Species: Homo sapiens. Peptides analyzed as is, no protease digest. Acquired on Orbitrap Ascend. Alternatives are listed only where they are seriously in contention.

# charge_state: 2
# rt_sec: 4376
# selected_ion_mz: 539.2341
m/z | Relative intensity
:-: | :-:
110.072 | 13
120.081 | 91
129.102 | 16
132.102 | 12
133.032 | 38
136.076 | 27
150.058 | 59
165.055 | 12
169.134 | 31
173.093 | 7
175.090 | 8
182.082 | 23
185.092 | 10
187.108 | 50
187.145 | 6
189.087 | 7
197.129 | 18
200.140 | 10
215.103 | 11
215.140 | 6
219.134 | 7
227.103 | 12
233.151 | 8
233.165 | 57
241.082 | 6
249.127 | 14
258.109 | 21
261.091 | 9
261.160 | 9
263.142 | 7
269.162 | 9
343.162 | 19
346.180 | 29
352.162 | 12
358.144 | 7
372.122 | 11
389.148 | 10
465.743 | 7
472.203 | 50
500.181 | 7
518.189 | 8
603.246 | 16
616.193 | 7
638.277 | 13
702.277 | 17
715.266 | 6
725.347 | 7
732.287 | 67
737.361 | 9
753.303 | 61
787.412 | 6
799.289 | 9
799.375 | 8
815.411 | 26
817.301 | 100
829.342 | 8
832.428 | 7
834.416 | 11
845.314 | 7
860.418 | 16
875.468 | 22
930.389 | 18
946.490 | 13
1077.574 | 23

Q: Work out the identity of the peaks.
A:
b6: 732.29
y1: 150.06
a2: 187.11
b4: 472.20
y3: 346.18
b3: 343.16
b5: 603.25
y2: 249.13
b2: 215.10
int. QEM: 389.15
b7: 829.34
int. QEME: 518.19
int. MEP: 358.14
b6-NH3: 715.27

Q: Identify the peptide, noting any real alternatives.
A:
1) DVQEMEPVM (secure, 99%)